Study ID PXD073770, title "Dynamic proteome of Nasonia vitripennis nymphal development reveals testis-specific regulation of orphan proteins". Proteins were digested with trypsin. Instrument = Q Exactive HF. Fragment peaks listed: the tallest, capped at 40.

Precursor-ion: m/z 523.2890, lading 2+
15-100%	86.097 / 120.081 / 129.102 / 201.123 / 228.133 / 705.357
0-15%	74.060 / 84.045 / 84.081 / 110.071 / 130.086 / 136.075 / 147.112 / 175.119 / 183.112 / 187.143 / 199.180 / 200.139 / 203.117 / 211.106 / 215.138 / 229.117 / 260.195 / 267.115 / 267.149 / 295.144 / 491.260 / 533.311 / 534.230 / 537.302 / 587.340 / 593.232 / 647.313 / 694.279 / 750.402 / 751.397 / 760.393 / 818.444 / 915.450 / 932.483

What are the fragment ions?
147.112 -> y1 +K | 260.195 -> y2 +L | 533.311 -> y4 +C[Carbamidomethyl]L | 705.357 -> y6 +GD | 818.444 -> y7 +L | 932.483 -> y8 +N | 228.133 -> b2 +LN | 129.102 -> y1-H2O | 130.086 -> y1-NH3 | 915.450 -> y8-NH3 | 211.106 -> b2-NH3 | 200.139 -> a2 | 84.081 -> imm K-NH3 | 86.097 -> imm L/I

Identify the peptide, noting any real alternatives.
LNLGDC[Carbamidomethyl]LLK (near certain, 99%)

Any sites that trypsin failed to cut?
Missed sites: 0.

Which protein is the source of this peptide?
Ran-GTPase activating protein 1 C-terminal domain-containing protein (100122043, A0A7M7HD47), residues 273 to 281.

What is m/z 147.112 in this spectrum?
The peak at m/z 147.112 is the ion y1, which here means the last residue (K), charge 1+.

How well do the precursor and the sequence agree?
Using the theoretical m/z of 523.2892, one obtains an error of -0.3 ppm.